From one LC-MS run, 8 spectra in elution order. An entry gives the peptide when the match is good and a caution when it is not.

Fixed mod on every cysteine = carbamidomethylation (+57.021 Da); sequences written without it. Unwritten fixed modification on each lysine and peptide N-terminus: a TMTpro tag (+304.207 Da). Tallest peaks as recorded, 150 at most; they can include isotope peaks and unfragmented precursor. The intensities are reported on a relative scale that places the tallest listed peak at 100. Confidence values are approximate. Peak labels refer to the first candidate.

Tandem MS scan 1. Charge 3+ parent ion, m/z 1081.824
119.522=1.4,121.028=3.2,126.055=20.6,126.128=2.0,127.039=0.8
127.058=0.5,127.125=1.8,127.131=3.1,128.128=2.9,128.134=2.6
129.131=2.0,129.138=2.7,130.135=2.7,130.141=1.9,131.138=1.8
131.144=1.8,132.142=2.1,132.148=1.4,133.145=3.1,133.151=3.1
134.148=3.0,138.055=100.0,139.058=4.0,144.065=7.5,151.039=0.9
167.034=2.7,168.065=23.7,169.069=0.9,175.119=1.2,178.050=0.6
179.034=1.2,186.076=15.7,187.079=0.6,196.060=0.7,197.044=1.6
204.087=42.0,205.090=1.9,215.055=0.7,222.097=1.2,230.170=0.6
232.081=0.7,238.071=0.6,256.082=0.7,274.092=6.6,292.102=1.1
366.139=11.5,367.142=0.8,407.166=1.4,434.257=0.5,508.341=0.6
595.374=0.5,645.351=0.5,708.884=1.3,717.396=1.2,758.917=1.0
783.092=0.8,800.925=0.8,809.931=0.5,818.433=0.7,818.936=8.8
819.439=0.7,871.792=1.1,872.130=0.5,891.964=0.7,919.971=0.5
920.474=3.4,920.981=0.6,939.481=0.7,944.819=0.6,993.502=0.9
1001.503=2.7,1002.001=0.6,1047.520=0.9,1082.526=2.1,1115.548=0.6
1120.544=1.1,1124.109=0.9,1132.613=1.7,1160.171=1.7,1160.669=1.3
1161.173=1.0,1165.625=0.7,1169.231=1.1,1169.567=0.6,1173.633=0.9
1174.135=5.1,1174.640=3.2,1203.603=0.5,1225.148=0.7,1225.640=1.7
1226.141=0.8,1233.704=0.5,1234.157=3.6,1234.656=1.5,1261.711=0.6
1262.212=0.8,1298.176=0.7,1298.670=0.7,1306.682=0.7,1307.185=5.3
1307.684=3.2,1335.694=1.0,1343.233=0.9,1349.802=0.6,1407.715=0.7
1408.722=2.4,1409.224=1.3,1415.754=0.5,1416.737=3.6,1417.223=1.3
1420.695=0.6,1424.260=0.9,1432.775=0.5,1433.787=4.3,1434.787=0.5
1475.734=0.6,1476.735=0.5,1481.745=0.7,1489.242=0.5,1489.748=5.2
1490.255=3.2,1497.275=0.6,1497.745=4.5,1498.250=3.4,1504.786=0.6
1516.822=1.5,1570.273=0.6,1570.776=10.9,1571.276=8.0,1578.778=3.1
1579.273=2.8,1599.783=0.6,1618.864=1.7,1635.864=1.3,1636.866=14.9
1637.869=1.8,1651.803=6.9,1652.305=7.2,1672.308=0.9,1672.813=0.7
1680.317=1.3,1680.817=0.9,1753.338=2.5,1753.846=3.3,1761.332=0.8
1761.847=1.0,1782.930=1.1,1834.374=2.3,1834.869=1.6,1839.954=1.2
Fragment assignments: nothing assigned
Sequences that fit: unknown

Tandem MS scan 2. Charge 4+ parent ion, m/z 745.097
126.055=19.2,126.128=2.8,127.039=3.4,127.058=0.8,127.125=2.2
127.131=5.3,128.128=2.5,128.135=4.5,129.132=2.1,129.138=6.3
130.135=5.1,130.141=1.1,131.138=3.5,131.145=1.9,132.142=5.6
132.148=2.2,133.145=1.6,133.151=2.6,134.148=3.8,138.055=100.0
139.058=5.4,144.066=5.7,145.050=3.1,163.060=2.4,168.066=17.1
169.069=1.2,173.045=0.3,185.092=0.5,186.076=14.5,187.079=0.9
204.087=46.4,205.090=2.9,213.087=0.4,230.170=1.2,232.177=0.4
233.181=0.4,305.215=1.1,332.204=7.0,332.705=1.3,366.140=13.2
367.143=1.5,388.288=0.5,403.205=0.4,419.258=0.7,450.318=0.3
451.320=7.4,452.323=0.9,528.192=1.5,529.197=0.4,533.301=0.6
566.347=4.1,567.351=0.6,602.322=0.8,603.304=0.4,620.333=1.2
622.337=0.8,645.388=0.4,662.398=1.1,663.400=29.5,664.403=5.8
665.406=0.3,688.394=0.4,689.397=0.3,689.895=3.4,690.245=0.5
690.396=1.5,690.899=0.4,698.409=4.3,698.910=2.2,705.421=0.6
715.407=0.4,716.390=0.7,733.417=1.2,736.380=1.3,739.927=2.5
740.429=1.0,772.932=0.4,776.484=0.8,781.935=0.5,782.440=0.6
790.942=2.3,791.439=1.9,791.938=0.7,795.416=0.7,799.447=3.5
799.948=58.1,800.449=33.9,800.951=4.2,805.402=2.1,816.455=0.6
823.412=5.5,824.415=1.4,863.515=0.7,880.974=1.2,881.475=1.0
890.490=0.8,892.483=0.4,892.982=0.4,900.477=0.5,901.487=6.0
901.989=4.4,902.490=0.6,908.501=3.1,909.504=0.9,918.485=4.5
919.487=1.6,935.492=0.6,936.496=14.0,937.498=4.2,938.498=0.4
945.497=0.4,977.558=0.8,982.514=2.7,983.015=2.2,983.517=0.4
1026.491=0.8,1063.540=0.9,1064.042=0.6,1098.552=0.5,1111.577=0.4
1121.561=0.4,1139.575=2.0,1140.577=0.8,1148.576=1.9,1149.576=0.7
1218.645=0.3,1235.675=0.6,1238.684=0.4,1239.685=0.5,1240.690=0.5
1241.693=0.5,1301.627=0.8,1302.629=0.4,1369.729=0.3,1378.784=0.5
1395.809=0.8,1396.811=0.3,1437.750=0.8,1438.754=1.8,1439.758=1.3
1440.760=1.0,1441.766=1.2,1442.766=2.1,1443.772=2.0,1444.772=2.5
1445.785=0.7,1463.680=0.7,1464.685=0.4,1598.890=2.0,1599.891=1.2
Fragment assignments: oxonium HexNAc fragment (138.055) | Y1++ (799.948) | oxonium HexNAc (204.087) | Y1++ isotope (800.449) | y3 (663.400) | oxonium HexNAc-2H2O (168.066) | oxonium HexNAc-H2O (186.076) | oxonium HexHexNAc (366.140) | y1 (451.320) | y3++ (332.204) | reporter (129.138) | Y2++ (901.487) | y3 isotope (664.403) | oxonium HexNAc fragment (144.066) | reporter (132.142) | oxonium HexNAc fragment isotope (139.058) | reporter (127.131) | reporter (130.135) | reporter (128.135) | Y2++ isotope (901.989) | Y0++ (698.409) | Y1++ 2nd isotope (800.951) | y2 (566.347) | reporter (134.148) | reporter (131.138) | oxonium HexNAc isotope (205.090) | reporter (126.128) | Y3++ (982.514) | reporter (133.151) | reporter (128.128) | Y3++ isotope (983.015) | reporter (132.148) | reporter (127.125) | Y0++ isotope (698.910) | reporter (129.132) | Y1 (1598.890) | reporter (131.145) | reporter (133.145) | oxonium HexHexNAc isotope (367.143) | oxonium Hex2HexNAc (528.192) | y3++ isotope (332.705) | Y1 isotope (1599.891) | b3 (620.333) | b4 (733.417) | oxonium HexNAc-2H2O isotope (169.069) | reporter (130.141) | cleaved tag (305.215) | y1 isotope (452.323) | oxonium HexNAc-H2O isotope (187.079) | Y2++ 2nd isotope (902.490) | y2 isotope (567.351) | a4 (705.421) | internal PD-CO (185.092) | internal PD (213.087) | y3-H2O (645.388) | Y3++ 2nd isotope (983.517) | oxonium Hex2HexNAc isotope (529.197) | y3 2nd isotope (665.406)
Sequences that fit:
1. N(HexNAc3Hex6)NSIPDK, highly likely, 90%

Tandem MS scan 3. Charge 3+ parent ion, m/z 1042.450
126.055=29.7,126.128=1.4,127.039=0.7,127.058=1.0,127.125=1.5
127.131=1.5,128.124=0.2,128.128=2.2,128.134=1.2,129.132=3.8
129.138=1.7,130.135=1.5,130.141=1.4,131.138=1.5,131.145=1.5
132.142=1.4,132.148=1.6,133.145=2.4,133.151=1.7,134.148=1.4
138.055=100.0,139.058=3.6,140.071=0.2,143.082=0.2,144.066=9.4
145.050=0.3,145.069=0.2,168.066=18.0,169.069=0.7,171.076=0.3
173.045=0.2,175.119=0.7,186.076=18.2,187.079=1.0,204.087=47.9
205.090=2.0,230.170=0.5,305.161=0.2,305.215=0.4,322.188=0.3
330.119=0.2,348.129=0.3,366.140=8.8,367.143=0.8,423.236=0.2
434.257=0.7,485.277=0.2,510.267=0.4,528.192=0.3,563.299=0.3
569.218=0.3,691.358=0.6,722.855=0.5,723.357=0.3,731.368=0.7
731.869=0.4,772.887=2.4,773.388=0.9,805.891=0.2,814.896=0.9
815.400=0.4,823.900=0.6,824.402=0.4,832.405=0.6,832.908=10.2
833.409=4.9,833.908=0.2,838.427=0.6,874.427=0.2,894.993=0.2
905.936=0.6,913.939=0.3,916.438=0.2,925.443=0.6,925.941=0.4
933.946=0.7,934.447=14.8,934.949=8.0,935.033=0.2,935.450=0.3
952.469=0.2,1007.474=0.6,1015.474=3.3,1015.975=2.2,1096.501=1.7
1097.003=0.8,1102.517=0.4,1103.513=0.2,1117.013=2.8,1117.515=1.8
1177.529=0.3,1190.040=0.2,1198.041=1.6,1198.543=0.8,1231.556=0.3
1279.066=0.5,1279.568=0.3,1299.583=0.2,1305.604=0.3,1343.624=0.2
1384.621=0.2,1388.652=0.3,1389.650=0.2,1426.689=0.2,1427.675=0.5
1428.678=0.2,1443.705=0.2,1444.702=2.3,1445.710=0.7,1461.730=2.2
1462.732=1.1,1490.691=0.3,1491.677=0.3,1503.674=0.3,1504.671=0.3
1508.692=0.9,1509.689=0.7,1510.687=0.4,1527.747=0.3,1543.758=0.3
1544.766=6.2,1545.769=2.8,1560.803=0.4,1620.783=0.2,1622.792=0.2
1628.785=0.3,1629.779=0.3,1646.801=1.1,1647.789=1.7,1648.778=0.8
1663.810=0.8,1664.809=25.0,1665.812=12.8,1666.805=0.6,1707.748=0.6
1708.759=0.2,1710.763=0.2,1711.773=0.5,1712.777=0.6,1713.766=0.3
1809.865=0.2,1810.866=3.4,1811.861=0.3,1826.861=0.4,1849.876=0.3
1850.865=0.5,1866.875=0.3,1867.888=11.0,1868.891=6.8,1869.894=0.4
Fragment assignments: nothing assigned
Sequences that fit: unassigned

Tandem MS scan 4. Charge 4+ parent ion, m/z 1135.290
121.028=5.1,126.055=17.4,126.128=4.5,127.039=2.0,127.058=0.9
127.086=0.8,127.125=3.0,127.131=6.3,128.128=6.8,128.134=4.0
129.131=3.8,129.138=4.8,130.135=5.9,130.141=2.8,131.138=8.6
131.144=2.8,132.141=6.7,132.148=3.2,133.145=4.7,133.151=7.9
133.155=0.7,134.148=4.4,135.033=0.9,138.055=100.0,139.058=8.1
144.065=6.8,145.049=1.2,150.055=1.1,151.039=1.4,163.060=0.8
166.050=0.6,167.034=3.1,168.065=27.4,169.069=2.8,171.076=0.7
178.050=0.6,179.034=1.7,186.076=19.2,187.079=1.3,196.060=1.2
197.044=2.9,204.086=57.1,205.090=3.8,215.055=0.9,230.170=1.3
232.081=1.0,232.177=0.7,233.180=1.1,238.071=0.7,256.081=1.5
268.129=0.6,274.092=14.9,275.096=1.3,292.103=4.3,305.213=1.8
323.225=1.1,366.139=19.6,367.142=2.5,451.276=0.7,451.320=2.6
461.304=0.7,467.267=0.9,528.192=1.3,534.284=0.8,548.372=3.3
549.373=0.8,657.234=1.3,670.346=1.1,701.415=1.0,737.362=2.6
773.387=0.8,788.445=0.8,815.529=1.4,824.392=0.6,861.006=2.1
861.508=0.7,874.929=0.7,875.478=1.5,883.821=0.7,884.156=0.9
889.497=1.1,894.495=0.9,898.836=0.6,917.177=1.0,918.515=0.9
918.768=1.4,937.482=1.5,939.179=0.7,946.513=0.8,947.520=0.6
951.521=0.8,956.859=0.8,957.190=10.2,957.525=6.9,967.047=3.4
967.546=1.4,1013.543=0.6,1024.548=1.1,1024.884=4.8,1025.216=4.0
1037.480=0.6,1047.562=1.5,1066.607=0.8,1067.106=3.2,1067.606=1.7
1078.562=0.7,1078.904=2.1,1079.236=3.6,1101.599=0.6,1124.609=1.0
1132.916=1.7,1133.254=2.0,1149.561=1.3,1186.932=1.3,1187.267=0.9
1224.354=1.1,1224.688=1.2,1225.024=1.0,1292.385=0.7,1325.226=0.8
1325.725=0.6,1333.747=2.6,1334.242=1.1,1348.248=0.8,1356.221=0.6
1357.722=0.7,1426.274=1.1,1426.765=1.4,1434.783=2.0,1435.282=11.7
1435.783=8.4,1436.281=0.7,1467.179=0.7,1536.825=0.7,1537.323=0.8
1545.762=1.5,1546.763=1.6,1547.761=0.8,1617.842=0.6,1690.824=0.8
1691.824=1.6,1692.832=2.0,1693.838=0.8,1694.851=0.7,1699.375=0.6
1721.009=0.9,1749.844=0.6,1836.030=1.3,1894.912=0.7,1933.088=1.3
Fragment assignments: oxonium HexNAc fragment (138.055) | oxonium HexNAc (204.086) | oxonium HexNAc-2H2O (168.065) | oxonium HexHexNAc (366.139) | oxonium HexNAc-H2O (186.076) | oxonium NeuAc-H2O (274.092) | reporter (131.138) | oxonium HexNAc fragment isotope (139.058) | reporter (133.151) | reporter (128.128) | oxonium HexNAc fragment (144.065) | reporter (132.141) | reporter (127.131) | reporter (130.135) | reporter (129.138) | reporter (133.145) | reporter (126.128) | reporter (134.148) | oxonium NeuAc (292.103) | reporter (128.134) | oxonium HexNAc isotope (205.090) | reporter (129.131) | y12++ (967.047) | reporter (132.148) | y14++ (1067.106) | reporter (127.125) | reporter (131.144) | reporter (130.141) | oxonium HexNAc-2H2O isotope (169.069) | y1 (451.320) | oxonium HexHexNAc isotope (367.142) | y10++ (861.006) | Y1++ (1434.783) | cleaved tag (305.213) | y14++ isotope (1067.606) | y7 (1047.562) | y5 (875.478) | y12++ isotope (967.546) | oxonium NeuAc-H2O isotope (275.096) | oxonium Hex2HexNAc (528.192) | y12 (1933.088) | oxonium HexNAc-H2O isotope (187.079) | y11 (1836.030) | oxonium HexHexNAcNeuAc (657.234) | Y2+++ (1024.548) | reporter (133.155) | y10++ isotope (861.508)
Sequences that fit:
1. N(HexNAc3Hex6NeuAc1)NSIPDKQITASSSYK, highly likely, 90%

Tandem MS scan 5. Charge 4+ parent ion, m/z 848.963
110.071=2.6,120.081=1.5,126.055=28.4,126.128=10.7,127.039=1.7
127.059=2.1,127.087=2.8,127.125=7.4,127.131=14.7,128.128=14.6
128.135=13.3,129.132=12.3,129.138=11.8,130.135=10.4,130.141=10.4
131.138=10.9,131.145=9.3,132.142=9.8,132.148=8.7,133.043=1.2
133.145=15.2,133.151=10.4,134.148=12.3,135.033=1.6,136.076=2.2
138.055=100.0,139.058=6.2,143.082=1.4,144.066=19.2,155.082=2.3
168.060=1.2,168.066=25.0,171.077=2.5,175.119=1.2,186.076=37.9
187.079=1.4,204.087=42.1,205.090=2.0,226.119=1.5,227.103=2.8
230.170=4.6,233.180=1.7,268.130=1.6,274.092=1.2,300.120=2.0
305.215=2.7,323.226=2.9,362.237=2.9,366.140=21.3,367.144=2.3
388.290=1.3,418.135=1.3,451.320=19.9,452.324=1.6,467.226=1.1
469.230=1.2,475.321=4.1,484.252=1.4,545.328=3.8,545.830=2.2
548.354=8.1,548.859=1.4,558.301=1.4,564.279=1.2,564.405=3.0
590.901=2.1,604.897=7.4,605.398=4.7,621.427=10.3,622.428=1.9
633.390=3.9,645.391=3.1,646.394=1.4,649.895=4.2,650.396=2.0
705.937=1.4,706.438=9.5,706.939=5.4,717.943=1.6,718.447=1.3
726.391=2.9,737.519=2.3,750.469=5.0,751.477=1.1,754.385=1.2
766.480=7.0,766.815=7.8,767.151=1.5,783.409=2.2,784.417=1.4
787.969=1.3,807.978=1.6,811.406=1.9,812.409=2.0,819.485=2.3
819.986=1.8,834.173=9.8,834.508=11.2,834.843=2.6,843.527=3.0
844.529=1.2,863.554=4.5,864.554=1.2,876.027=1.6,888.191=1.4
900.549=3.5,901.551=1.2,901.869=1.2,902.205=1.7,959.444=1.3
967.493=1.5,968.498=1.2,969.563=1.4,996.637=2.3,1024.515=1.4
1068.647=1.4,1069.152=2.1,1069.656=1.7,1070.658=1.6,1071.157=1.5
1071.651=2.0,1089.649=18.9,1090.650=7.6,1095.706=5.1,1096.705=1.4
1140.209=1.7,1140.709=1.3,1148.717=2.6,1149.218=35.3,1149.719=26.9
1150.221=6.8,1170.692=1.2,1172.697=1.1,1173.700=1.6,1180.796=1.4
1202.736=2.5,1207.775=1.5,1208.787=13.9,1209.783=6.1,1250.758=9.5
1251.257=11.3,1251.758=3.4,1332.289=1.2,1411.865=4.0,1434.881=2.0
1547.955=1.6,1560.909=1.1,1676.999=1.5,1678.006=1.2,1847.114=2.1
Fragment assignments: oxonium HexNAc fragment (138.055) | oxonium HexNAc (204.087) | oxonium HexNAc-H2O (186.076) | Y0++ (1149.218) | Y0++ isotope (1149.719) | oxonium HexNAc-2H2O (168.066) | oxonium HexHexNAc (366.140) | y1 (451.320) | oxonium HexNAc fragment (144.066) | y7 (1089.649) | reporter (133.145) | reporter (127.131) | reporter (128.128) | b6 (1208.787) | reporter (128.135) | reporter (129.132) | reporter (134.148) | reporter (129.138) | Y1++ isotope (1251.257) | Y1+++ isotope (834.508) | reporter (131.138) | reporter (126.128) | reporter (133.151) | reporter (130.135) | reporter (130.141) | y3 (621.427) | Y1+++ (834.173) | reporter (132.142) | Y1++ (1250.758) | reporter (131.145) | reporter (132.148) | b5++ (548.354) | Y0+++ isotope (766.815) | y7 isotope (1090.650) | reporter (127.125) | b6++ (604.897) | Y0+++ (766.480) | Y0++ 2nd isotope (1150.221) | oxonium HexNAc fragment isotope (139.058) | b6 isotope (1209.783) | b5 (1095.706) | y4 (750.469) | b6++ isotope (605.398) | y5 (863.554) | y7++ (545.328) | Y1++ 2nd isotope (1251.758) | y2 (564.405) | internal PE (227.103) | cleaved tag (305.215) | Y1+++ 2nd isotope (834.843) | y8 (1202.736) | b1 (737.519) | oxonium HexHexNAc isotope (367.144) | b4 (996.637) | y7++ isotope (545.830) | b12 (1847.114) | oxonium HexNAc isotope (205.090) | b8 (1434.881) | y3 isotope (622.428) | b8++ (717.943) | b9 (1547.955) | y1 isotope (452.324) | Y0+++ 2nd isotope (767.151) | b10 (1676.999) | a6 (1180.796) | oxonium HexNAc-H2O isotope (187.079) | b5++ isotope (548.859) | b5 isotope (1096.705) | b8++ isotope (718.447) | internal PEIE (469.230) | y5 isotope (864.554) | b10 isotope (1678.006) | y4 isotope (751.477) | y12 (1560.909)
Sequences that fit:
1. KSATVIPEIEGIK and O-linked sugar of composition HexNAc3Hex3 (+1095.397 Da), position not fixed by the fragments, highly likely, 90%

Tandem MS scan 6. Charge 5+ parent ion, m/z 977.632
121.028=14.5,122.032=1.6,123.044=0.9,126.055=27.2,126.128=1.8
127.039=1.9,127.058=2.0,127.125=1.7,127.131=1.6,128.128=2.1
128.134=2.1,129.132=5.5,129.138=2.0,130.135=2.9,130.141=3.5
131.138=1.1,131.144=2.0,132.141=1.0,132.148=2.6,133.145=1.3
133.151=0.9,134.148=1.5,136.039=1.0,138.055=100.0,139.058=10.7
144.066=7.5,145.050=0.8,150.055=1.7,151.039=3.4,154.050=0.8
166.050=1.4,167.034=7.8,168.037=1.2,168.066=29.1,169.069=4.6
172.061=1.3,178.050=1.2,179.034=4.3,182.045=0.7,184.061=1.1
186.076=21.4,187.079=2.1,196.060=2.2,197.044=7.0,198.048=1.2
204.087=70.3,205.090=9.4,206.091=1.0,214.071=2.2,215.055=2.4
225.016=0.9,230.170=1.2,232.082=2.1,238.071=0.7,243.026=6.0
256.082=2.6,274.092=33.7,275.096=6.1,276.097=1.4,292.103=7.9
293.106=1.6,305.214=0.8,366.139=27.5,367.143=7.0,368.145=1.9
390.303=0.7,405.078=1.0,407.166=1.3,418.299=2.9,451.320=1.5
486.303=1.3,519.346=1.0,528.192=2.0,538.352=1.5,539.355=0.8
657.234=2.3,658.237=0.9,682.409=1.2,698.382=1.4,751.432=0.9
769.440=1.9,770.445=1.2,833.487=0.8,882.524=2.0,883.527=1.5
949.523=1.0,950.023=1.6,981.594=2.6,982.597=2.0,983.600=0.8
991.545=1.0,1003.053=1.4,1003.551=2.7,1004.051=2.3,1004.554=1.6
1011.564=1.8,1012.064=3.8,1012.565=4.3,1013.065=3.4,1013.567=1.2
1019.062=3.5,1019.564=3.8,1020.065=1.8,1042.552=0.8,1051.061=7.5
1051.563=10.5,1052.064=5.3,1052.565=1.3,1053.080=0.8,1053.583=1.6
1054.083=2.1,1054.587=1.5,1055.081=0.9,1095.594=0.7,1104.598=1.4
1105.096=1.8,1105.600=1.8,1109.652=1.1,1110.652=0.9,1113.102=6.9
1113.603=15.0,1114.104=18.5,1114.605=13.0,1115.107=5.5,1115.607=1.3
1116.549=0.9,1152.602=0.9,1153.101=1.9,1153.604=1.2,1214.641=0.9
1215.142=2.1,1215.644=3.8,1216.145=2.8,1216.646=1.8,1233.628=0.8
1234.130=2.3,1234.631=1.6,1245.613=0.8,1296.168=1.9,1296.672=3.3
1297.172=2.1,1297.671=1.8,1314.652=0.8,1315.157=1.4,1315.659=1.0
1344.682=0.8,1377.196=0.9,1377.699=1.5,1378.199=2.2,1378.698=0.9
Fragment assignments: oxonium HexNAc fragment (138.055) | oxonium HexNAc (204.087) | oxonium NeuAc-H2O (274.092) | oxonium HexNAc-2H2O (168.066) | oxonium HexHexNAc (366.139) | oxonium HexNAc-H2O (186.076) | Y1++ 2nd isotope (1114.104) | Y1++ isotope (1113.603) | Y1++ 3rd isotope (1114.605) | oxonium HexNAc fragment isotope (139.058) | oxonium HexNAc isotope (205.090) | oxonium NeuAc (292.103) | oxonium HexNAc fragment (144.066) | oxonium HexHexNAc isotope (367.143) | Y1++ (1113.102) | oxonium NeuAc-H2O isotope (275.096) | reporter (129.132) | oxonium HexNAc-2H2O isotope (169.069) | Y0++ 2nd isotope (1012.565) | Y0++ isotope (1012.064) | reporter (130.141) | Y0++ 3rd isotope (1013.065) | b1 (418.299) | reporter (130.135) | reporter (132.148) | b6 (981.594) | oxonium HexHexNAcNeuAc (657.234) | reporter (128.128) | oxonium HexNAc-H2O isotope (187.079) | reporter (128.134) | oxonium Hex2HexNAc (528.192) | b6 isotope (982.597) | reporter (131.144) | reporter (129.138) | b5 (882.524) | oxonium HexHexNAc 2nd isotope (368.145) | b4 (769.440) | Y0++ (1011.564) | reporter (126.128) | reporter (127.125) | oxonium NeuAc isotope (293.106) | reporter (127.131) | reporter (134.148) | y1 (451.320) | b5 isotope (883.527) | y2 (538.352) | oxonium NeuAc-H2O 2nd isotope (276.097) | y3 (698.382) | reporter (133.145) | b4 isotope (770.445) | b3 (682.409) | b7 (1109.652) | reporter (131.138) | oxonium HexNAc 2nd isotope (206.091) | b2 (519.346) | reporter (132.141) | b7 isotope (1110.652) | reporter (133.151) | oxonium HexHexNAcNeuAc isotope (658.237) | cleaved tag (305.214) | b6 2nd isotope (983.600) | y2 isotope (539.355)
Sequences that fit:
1. ITYSIVQTN(HexNAc5Hex6NeuAc3)CSK picked at isotope +1, highly likely, 90%

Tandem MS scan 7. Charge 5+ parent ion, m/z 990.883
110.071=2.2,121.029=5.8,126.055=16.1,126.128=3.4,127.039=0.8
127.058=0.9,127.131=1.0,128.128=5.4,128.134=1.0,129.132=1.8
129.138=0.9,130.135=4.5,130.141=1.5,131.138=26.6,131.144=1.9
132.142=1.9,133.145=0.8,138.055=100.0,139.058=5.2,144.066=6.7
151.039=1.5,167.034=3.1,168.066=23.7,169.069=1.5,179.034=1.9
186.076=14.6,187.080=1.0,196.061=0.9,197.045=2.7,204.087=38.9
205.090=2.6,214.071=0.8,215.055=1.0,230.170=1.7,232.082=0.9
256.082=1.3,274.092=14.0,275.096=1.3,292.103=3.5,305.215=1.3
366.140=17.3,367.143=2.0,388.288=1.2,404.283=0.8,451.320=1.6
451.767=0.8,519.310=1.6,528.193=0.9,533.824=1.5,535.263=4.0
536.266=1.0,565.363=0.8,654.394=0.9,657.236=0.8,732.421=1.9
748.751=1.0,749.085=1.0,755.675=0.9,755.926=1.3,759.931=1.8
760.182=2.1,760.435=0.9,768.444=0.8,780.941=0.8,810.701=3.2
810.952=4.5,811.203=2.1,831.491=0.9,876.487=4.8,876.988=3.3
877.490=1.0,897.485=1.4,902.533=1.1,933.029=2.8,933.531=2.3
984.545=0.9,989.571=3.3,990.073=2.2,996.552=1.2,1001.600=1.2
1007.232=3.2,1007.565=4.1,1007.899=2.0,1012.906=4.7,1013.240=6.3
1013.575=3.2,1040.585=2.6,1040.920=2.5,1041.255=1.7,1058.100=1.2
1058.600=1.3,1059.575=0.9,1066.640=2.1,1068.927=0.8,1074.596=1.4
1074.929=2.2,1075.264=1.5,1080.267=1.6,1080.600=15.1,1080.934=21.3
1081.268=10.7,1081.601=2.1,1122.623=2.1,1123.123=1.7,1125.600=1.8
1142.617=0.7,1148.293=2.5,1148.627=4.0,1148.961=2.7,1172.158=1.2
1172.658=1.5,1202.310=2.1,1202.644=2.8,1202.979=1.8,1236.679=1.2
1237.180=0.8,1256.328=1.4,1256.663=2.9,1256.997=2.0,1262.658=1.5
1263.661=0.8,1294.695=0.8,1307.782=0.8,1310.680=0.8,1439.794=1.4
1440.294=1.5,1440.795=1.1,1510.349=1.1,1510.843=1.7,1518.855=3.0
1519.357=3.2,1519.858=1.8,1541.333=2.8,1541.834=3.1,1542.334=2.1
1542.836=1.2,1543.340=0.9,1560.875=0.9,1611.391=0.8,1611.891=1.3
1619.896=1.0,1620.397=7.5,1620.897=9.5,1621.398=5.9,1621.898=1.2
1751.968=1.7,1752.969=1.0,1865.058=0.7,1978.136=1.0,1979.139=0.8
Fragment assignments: nothing assigned
Sequences that fit: no reliable match

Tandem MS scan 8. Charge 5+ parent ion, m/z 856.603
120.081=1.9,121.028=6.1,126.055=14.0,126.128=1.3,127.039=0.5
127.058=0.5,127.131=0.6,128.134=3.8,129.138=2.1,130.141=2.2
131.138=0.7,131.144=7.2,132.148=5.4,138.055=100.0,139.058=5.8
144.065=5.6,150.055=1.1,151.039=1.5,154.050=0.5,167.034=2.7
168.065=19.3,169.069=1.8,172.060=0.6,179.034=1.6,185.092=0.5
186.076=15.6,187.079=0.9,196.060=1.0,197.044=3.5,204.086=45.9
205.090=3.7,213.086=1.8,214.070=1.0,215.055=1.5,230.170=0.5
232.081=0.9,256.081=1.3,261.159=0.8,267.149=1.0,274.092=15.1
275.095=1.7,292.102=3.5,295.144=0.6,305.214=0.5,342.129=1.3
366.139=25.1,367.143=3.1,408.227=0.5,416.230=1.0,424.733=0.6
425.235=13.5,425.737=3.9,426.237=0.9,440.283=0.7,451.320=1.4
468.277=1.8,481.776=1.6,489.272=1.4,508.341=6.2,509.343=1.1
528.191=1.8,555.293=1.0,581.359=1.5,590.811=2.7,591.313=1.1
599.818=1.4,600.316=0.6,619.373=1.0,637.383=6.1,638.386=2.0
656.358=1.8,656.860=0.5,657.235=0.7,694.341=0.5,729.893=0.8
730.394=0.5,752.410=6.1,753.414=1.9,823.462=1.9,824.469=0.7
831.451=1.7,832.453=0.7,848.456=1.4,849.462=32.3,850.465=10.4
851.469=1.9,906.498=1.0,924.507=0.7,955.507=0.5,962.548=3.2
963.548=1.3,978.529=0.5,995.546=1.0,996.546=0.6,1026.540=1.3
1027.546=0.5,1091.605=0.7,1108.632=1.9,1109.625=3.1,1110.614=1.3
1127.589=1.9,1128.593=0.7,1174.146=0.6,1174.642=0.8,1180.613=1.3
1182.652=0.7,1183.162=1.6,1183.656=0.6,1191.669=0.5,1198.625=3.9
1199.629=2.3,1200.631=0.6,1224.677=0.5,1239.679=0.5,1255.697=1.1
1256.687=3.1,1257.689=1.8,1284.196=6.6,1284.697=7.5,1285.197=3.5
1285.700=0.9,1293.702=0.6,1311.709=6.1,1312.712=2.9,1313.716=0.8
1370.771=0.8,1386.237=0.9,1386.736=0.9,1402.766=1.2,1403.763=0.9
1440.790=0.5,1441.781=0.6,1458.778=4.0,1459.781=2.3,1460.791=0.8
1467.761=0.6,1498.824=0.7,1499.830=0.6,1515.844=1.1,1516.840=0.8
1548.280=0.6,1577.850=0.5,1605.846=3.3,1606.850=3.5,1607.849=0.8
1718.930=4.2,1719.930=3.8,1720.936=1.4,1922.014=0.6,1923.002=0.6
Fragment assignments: nothing assigned
Sequences that fit: unknown

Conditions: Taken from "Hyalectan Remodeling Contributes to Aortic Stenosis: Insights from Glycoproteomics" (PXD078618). The sample was prepared from Homo sapiens. Guanidine HCl extracts of valve leaflets; reduction, alkylation, trypsin/LysC digestion, C18 cleanup, TMTpro 16plex labelling, HILIC-Z glycopeptide enrichment into 16 fractions; nanoLC C18 on Orbitrap Ascend with HCD-alt-EThcD. Experimental condition: material: aortic valve leaflet; extract: guanidine HCl extract, glycopeptide enriched (HILIC-Z); multiplexed groups: control valve, noncalcified and calcified regions of diseased valve, pooled reference. For digestion, trypsin was used. The instrument was Orbitrap Ascend, and the fragmentation method was HCD.